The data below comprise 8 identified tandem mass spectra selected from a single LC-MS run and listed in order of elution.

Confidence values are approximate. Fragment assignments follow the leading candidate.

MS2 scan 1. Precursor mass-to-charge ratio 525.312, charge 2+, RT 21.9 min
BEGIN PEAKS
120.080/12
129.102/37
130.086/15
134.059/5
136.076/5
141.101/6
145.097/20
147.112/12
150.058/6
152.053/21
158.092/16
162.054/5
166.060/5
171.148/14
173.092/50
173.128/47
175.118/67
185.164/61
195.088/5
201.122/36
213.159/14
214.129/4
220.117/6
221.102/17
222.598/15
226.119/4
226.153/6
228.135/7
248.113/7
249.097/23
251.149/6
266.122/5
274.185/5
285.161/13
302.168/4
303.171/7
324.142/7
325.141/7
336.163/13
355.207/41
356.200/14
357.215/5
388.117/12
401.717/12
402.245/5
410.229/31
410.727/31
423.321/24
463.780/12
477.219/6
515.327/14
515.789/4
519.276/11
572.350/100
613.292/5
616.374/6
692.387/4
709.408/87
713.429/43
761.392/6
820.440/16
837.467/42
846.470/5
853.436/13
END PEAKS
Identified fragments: y_1 +R (175.118), y_2 +V (274.185), y_3 +Q (402.245), y_4 +L (515.327), y_5 +G (572.350), y_6 +H (709.408), y_6^2+ (355.207), y_7 +Q (837.467), b_2 +LV (213.159), y_1-NH3 (158.092), y_6-NH3 (692.387), y_7-NH3 (820.440), y_7-NH3^2+ (410.727), a_2 (185.164), HG internal (195.088), VQ internal (228.135), QH internal (266.122)
Call: LVQHGLQVR
Posterior probability: 99%
Alternative assignments: none in contention
Protein match: Histone-lysine N-methyltransferase SETDB1 (Setdb1, O88974)

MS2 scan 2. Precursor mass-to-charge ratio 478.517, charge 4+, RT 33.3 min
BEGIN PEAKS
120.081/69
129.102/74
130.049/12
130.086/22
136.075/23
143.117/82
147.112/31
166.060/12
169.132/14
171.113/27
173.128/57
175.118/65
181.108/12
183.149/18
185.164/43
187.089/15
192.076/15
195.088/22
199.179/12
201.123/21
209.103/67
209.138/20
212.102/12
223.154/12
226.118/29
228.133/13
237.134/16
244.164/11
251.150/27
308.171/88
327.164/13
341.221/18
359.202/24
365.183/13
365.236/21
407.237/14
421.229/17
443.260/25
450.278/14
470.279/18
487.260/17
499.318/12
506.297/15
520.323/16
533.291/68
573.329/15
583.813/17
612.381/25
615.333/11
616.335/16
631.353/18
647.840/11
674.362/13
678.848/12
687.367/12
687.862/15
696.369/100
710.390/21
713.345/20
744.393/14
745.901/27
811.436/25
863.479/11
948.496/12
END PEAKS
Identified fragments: y_1 +R (175.118), y_4 +TPN (487.260), y_6 +PE (713.345), y_9^2+ +PVR (533.291), y_10^2+ +T (583.813), y_11^2+ +Q (647.840), y_12^2+ +P (696.369), y_13^2+ +V (745.901), b_5 (520.323), y_12-H2O^2+ (687.367), y_12-NH3^2+ (687.862), a_2 (185.164), VAH internal (308.171), PQT internal (327.164), VAHV internal (407.237), PVRP internal (450.278)
Call: IVAHVPQTPVRPETPNR
Posterior probability: 99%
Alternative assignments: none in contention
Protein match: Transcription initiation factor TFIID subunit 3 (Taf3, Q5HZG4)
Apparently also in the isolation window: AVSLLHTHTIPSR/3 at m/z 477.94, with b_2 (171.113), y_3 (359.202), y_5 (573.329), y_6 (710.390), y_7 (811.436), y_8 (948.496)

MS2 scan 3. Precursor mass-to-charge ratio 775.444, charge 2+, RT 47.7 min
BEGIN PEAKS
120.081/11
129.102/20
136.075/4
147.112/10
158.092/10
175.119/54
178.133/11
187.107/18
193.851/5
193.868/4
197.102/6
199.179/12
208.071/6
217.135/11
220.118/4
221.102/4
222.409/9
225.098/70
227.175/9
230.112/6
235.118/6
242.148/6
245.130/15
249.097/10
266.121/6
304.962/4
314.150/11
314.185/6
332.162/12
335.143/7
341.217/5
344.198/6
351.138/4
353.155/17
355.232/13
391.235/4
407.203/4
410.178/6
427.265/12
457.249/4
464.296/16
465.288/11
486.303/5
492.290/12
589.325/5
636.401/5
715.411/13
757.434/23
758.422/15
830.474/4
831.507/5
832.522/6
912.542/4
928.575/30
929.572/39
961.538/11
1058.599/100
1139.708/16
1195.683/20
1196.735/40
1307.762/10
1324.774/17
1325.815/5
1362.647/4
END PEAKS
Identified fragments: y_1 +R (175.119), y_4 +PLT (486.303), y_6 +TQ (715.411), y_8 +FV (961.538), y_9 +P (1058.599), b_2 +LL (227.175), b_3 +Q (355.232), b_4 +H (492.290), y_1-NH3 (158.092), y_10-H2O^2+ (589.325), a_2 (199.179), a_4 (464.296), PFV internal (344.198), Imm-F (120.081)
Call: LLQHPFVTQPLTR
Posterior probability: 98%
Alternative assignments: none in contention
Protein match: Mitogen-activated protein kinase kinase kinase kinase 3 (Map4k3, Q99JP0)

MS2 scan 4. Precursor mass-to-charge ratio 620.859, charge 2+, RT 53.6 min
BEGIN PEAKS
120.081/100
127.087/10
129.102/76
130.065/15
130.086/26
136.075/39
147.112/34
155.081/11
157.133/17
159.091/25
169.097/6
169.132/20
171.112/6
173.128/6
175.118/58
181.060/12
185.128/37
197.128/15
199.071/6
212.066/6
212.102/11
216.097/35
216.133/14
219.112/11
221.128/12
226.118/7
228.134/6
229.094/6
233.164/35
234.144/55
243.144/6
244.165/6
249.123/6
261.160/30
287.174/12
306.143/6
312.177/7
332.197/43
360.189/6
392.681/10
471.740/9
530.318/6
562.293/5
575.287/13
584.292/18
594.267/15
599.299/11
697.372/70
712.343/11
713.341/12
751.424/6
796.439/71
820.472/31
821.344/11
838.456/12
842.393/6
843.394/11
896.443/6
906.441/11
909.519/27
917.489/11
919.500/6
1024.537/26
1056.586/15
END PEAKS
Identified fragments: y_1 +R (175.118), y_2 +H (312.177), y_6 (697.372), y_7 +V (796.439), y_8 +L (909.519), y_9 +F (1056.586), b_2 +LA (185.128), b_3 +F (332.197), a_2 (157.133), Imm-F (120.081)
Call: LAFLVGQSIHR
Posterior probability: 99%
Alternative assignments: none in contention
Protein match: Piwi-like protein 1 (Piwil1, Q9JMB7)

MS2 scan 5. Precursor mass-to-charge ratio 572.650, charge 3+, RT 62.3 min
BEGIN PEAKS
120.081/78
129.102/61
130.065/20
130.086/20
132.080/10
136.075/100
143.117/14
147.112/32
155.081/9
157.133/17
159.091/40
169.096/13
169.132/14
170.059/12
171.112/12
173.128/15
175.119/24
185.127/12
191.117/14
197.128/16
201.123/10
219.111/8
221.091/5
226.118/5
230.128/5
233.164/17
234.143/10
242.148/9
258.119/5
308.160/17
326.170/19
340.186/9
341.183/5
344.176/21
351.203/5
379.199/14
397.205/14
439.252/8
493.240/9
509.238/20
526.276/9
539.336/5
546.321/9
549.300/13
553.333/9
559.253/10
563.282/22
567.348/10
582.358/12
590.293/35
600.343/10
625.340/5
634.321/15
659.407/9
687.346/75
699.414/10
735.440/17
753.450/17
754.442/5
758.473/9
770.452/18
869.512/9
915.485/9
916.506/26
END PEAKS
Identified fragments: y_1 +K (147.112), y_2 +S (234.143), y_5 +GMA (493.240), y_6 +P (590.293), y_7 +P (687.346), y_7^2+ (344.176), b_5 (567.348), b_7 +VS (753.450), b_8 +Y (916.506), y_1-H2O (129.102), y_1-NH3 (130.086), b_3-H2O^2+ (169.096), b_7-H2O (735.440), PEL internal (340.186), PELV internal (439.252), Imm-Y (136.075)
Call: KPELVVSYLPPGMASK
Posterior probability: 99%
Alternative assignments: none in contention
Protein match: General transcription factor II-I (Gtf2i, Q9ESZ8)
Apparently also in the isolation window: TPAAVLPTPVAVSQPIR/3 at m/z 573.00, with y_1 (175.119), b_6 (553.333), y_5 (600.343), y_6 (699.414), y_7 (770.452), y_8 (869.512)

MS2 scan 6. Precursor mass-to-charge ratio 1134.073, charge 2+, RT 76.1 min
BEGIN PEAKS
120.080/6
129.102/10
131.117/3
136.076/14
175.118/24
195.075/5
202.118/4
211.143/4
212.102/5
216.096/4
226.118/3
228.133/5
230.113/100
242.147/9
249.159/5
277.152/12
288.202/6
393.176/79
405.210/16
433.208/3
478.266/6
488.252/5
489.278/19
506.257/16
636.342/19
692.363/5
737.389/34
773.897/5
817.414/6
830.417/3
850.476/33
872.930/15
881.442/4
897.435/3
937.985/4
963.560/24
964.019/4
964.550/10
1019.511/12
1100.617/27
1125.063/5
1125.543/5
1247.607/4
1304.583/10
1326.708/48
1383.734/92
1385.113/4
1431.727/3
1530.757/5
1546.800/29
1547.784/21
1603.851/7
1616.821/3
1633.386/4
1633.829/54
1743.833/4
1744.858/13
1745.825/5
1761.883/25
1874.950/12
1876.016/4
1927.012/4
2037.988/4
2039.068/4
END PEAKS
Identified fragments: y_1 +R (175.118), y_2 +L (288.202), y_4 +SN (489.278), y_5 +F (636.342), y_6 +T (737.389), y_7 +L (850.476), y_8 +L (963.560), y_9 +H (1100.617), y_11 +PE (1326.708), y_12 +G (1383.734), y_12^2+ (692.363), y_13 +Y (1546.800), y_13^2+ (773.897), y_14 +S (1633.829), y_14^2+ (817.414), y_15 +Q (1761.883), y_15^2+ (881.442), y_16 +L (1874.950), y_16^2+ (937.985), y_17^2+ +Y (1019.511), b_2 +TQ (230.113), b_3 +Y (393.176), b_4 +L (506.257), b_11 (1304.583), b_13 +LL (1530.757), y_14-NH3 (1616.821), y_15-NH3 (1744.858), y_15-NH3^2+ (872.930), b_2-H2O (212.102), b_4-H2O (488.252), a_2 (202.118), a_4 (478.266), prec-H2O^2+ (1125.063), prec-NH3^2+ (1125.543), QS internal (216.096), NL internal (228.133), LQ internal (242.147), YL-CO internal (249.159), YL internal (277.152), QYL internal (405.210), Imm-F (120.080), Imm-Y (136.076)
Call: TQYLQSYGPEHLLTFSNLR
Posterior probability: 99%
Alternative assignments: none in contention
Protein match: Vacuolar protein sorting-associated protein 33B (Vps33b, P59016)

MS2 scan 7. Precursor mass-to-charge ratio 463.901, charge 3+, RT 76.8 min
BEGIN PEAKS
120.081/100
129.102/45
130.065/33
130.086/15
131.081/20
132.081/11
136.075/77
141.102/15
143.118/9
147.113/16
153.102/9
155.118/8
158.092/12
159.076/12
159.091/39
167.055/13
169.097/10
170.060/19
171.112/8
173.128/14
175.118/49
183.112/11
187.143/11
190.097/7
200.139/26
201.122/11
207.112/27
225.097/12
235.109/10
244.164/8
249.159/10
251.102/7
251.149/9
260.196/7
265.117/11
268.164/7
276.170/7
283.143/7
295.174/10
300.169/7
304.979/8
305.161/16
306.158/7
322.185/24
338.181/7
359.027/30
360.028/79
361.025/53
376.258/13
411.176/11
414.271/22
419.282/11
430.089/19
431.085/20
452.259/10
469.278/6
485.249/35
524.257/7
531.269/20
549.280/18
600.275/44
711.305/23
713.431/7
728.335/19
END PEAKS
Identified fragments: y_1 +R (175.118), y_2 +F (322.185), y_3 +Y (485.249), y_4 +D (600.275), y_5 +Q (728.335), b_2 +KF (276.170), b_4 +WS (549.280), y_1-NH3 (158.092), y_2-NH3 (305.161), y_5-NH3 (711.305), b_4-H2O (531.269), Imm-F (120.081), Imm-Y (136.075), Imm-W (159.091)
Call: KFWSLQDYFR
Posterior probability: 99%
Alternative assignments: none in contention
Protein match: THO complex subunit 1 (Thoc1, Q8R3N6)

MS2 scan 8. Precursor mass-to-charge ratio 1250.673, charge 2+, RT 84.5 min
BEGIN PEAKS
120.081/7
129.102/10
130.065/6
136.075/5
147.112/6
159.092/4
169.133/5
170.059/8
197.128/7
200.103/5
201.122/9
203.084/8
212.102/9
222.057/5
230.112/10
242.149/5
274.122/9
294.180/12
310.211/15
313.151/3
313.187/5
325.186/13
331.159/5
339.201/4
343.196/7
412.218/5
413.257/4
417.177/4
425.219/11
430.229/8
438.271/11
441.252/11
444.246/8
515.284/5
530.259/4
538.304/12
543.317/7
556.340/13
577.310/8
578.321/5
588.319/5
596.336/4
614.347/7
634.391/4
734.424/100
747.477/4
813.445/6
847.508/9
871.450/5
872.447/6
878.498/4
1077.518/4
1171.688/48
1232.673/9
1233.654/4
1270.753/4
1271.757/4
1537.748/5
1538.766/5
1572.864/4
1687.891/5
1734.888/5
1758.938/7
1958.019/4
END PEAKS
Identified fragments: y_1 +K (147.112), y_2 +F (294.180), y_3 +M (425.219), y_4 +L (538.304), y_6 +PV (734.424), y_7 +I (847.508), y_10 +PNL (1171.688), y_11 +V (1270.753), y_14 +SSQ (1572.864), y_15 +D (1687.891), y_16 +A (1758.938), y_18 +AQ (1958.019), b_2 +VT (201.122), b_4 +TQ (430.229), b_5 +L (543.317), b_6 +A (614.347), b_8 +QA (813.445), y_1-H2O (129.102), y_16-NH3^2+ (871.450), b_4-H2O (412.218), b_6-H2O (596.336), VP-CO internal (169.133), VP internal (197.128), AQ internal (200.103), PN internal (212.102), TQ internal (230.112), QL internal (242.149), IPV internal (310.211), TTQ-H2O internal (313.151), QLA internal (313.187), QVP internal (325.186), TTQ internal (331.159), TQL internal (343.196), PNLI internal (438.271), PVLM internal (441.252), TTQL internal (444.246), PVLMF internal (588.319), PNLIPV internal (634.391), Imm-F (120.081), y_11 isotope (1271.757)
Call: VTTQLAQADSSQVPNLIPVLMFK
Posterior probability: 99%
Alternative assignments: none in contention
Protein match: Focadhesin (Focad, A2AKG8)

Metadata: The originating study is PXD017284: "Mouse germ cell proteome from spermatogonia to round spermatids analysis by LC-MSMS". Sample source (organism): Mus musculus. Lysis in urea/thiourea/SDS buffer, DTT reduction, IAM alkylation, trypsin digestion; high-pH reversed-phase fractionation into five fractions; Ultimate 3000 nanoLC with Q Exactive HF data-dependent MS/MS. Conditions of this sample: material: male germ cells; fraction: fraction 5. The proteins had been digested by trypsin. MS/MS on Q Exactive HF, fragmentation by HCD.